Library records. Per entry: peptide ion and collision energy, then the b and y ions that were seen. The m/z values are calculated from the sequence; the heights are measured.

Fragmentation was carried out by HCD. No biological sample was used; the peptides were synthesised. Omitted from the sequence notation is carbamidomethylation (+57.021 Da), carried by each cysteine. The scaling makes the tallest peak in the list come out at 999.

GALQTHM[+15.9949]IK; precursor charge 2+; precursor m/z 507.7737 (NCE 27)
129.066	90	b2
147.113	340	y1
242.150	539	b3
260.197	150	y2
370.208	70	b4
387.202	200	y6^2
407.232	220	y3
443.744	999	y7^2
471.256	70	b5
479.263	170	y8^2
544.291	330	y4
608.315	90	b6
645.339	739	y5
755.350	230	b7
773.397	480	y6
868.435	280	b8
886.482	200	y7

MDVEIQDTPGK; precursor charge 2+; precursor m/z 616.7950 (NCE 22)
147.113	40	y1
204.134	60	y2
247.075	859	b2
301.187	729	y3
346.143	480	b3
379.706	30	y7^2
402.235	240	y4
444.227	20	y8^2
475.186	549	b4
493.761	430	y9^2
517.262	310	y5
551.275	30	y10^2
588.270	330	b5
645.320	839	y6
716.328	110	b6
758.404	909	y7
831.355	100	b7
887.447	999	y8
932.403	250	b8
986.515	619	y9
1086.477	20	b10
1101.542	430	y10

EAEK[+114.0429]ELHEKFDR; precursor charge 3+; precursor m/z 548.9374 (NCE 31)
175.119	360	y1
201.087	120	b2
283.158	40	y4^2
290.146	40	y2
347.680	70	y5^2
416.209	400	y6^2
437.214	180	y3
472.751	480	y7^2
476.230	270	b7^2
537.272	999	y8^2
565.309	280	y4
572.267	20	b4
658.341	639	y9^2
694.352	450	y5
722.863	659	y10^2
735.847	50	b11^2
758.381	220	y11^2
831.411	130	y6
944.495	70	y7
1073.537	50	y8

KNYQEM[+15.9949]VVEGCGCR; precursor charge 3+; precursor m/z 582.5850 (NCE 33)
136.074	50	imm Y
175.119	150	y1
243.145	30	b2
276.604	40	y4^2
305.115	10	y5^2
332.158	80	b5^2
335.150	40	y2
392.171	190	y3
405.676	310	b6^2
419.171	10	y7^2
455.210	30	b7^2
534.267	90	b4
552.202	130	y4
609.223	659	y5
663.310	220	b5
738.266	999	y6
810.345	300	b6
837.334	350	y7
909.413	230	b7
936.403	80	y8
1008.482	30	b8

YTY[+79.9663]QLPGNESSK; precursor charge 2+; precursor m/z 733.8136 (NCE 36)
147.113	30	y1
234.145	40	y2
265.118	110	b2
321.177	80	y3
450.219	40	y4
508.148	80	b3
564.262	40	y5
621.284	90	y6
636.207	120	b4
718.337	999	y7
749.291	20	b5
831.421	140	y8
959.479	20	y9
1202.509	40	y10

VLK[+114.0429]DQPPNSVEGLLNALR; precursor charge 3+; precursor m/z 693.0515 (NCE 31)
175.119	110	y1
213.160	150	b2
288.203	60	y2
359.240	80	y3
398.222	30	b6^2
455.298	110	b3
473.283	260	y4
547.285	90	b9^2
570.325	70	b4
586.367	360	y5
641.859	100	y12^2
690.386	799	y13^2
698.383	340	b5
699.451	80	y6
756.473	689	y7
795.436	70	b6
885.515	999	y8
932.997	110	y16^2
984.584	150	y9
1006.532	60	b8
1071.616	120	y10
1093.564	50	b9
1185.659	40	y11
1192.632	50	b10
1282.711	70	y12
1379.764	60	y13

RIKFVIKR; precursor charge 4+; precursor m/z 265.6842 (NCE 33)
175.119	999	y1
208.653	10	y3^2
258.187	30	y4^2
270.192	220	b2
273.182	110	b4^2
303.214	539	y2
322.716	20	b5^2
331.721	20	y5^2
398.287	250	b3
416.298	669	y3
515.366	280	y4
545.356	80	b4
662.435	70	y5

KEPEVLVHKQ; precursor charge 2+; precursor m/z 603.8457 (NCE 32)
147.076	202	y1
258.145	250	b2
275.171	238	y2
412.230	464	y3
475.277	523	y8^2
511.299	83	y4
530.811	202	b9^2
624.383	167	y5
723.451	214	y6
852.494	155	y7
932.520	119	b8
949.547	999	y8
1078.589	71	y9

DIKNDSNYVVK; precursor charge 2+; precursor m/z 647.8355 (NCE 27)
147.113	146	y1
229.118	42	b2
246.181	187	y2
345.250	42	y3
357.213	21	b3
471.256	62	b4
475.714	42	b8^2
533.780	999	y9^2
586.283	62	b5
590.322	583	y10^2
709.388	125	y6
787.358	42	b7
824.415	146	y7
938.458	603	y8
950.421	62	b8
1049.490	83	b9
1066.553	166	y9
1148.558	42	b10

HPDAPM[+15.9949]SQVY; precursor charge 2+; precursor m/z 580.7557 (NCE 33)
182.081	879	y1
235.119	150	b2
259.622	380	b5^2
281.150	539	y2
333.139	999	b6^2
350.146	50	b3
376.655	300	b7^2
421.183	639	b4
440.685	50	b8^2
490.219	80	b9^2
518.236	50	b5
665.271	789	b6
752.303	190	b7
880.362	909	b8
979.430	180	b9